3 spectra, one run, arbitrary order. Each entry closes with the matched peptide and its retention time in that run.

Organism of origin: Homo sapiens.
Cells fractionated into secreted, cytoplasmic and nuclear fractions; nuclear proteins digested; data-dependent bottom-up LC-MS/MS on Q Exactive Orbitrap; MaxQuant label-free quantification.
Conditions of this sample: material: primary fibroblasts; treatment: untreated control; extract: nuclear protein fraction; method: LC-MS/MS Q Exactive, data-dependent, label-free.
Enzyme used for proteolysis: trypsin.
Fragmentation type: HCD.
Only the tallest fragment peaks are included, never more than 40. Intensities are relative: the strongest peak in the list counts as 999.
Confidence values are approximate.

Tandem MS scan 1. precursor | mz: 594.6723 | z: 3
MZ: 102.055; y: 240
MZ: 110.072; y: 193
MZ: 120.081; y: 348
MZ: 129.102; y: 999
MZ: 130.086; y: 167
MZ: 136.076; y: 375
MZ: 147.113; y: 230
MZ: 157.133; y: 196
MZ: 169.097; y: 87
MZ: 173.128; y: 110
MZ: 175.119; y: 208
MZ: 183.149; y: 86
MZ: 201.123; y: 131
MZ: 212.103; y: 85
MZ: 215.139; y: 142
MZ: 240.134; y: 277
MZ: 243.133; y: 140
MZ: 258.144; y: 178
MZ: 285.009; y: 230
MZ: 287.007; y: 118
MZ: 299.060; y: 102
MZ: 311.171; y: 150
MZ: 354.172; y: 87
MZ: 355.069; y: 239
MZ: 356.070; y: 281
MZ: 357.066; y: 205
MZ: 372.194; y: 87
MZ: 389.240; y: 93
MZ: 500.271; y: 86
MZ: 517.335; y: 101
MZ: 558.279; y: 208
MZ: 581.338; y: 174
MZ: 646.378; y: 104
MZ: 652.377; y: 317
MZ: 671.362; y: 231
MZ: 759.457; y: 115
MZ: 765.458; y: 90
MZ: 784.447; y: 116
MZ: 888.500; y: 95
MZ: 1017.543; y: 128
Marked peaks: immonium E at 102.055; y1-H2O at 129.102; y1-NH3 at 130.086; y1 at 147.113; int. PAA at 240.134; y2-H2O at 258.144; int. VNP at 311.171; y3 at 389.240; y8-H2O^2 at 500.271; y4 at 517.335; b6 at 581.338; y5 at 646.378; b7 at 652.377; y6 at 759.457; b8 at 765.458; y7 at 888.500; y8 at 1017.543
Leading candidate: KVNPAAALEELEKIEK
Confidence: very high, 99%
RT (min): 127.3

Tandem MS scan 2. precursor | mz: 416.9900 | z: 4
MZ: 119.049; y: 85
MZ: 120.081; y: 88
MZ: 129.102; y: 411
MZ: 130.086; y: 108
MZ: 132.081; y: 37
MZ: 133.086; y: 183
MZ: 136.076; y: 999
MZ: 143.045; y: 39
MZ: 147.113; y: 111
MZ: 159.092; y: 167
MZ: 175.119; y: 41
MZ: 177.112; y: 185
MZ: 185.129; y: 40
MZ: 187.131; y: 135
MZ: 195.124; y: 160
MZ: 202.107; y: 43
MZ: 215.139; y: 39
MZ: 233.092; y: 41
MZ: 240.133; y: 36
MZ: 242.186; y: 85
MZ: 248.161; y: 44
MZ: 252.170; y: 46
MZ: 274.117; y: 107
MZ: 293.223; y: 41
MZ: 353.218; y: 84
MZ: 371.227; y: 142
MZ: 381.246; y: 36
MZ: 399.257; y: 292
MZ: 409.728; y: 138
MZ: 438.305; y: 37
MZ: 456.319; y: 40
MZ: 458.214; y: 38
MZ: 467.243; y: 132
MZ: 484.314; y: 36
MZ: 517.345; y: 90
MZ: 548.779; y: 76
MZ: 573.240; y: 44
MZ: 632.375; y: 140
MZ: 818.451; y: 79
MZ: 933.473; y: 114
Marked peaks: y1-H2O at 129.102; y1-NH3 at 130.086; immonium Y at 136.076; y1 at 147.113; immonium W at 159.092; int. LT at 215.139; b2 at 242.186; y2 at 248.161; y6^2 at 409.728; b4-H2O at 438.305; b4 at 456.319; int. WDR at 458.214; y7^2 at 467.243; y4 at 517.345; y8^2 at 548.779; int. DWDR at 573.240; y5 at 632.375; y6 at 818.451; y7 at 933.473
Leading candidate: IKLTIYDWDRLTK
Confidence: very high, 99%
RT (min): 126.0

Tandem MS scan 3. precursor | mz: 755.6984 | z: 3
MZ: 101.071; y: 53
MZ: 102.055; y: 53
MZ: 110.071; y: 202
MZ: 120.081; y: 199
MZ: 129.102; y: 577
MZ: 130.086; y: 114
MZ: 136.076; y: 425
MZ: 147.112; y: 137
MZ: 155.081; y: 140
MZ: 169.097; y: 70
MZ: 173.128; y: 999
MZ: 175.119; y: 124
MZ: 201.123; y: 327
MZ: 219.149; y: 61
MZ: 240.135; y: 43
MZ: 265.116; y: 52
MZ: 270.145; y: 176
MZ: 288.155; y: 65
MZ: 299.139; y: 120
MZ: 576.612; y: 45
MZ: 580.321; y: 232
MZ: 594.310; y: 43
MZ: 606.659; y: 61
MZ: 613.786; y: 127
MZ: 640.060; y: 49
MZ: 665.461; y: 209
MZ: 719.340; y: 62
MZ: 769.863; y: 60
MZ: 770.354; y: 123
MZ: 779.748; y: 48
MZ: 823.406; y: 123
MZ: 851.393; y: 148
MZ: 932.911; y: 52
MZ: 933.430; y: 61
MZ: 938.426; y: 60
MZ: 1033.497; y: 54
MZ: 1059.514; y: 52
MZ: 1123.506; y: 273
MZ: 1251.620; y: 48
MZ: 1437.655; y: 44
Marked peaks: immonium Q at 101.071; immonium E at 102.055; y1-H2O at 129.102; y1-NH3 at 130.086; immonium Y at 136.076; y1 at 147.112; a2 at 173.128; b2 at 201.123; int. YT at 265.116; b3-H2O at 270.145; b3 at 288.155; y5 at 580.321; y13^2 at 719.340; y14^2 at 769.863; y7 at 823.406; y15^2 at 851.393; y16^2 at 932.911; y8 at 938.426; y10 at 1123.506; y11 at 1251.620; y13 at 1437.655
Leading candidate: SISLYYTGEKGQN[Deamidated]QDYRGGK
Confidence: high, 95%
RT (min): 39.8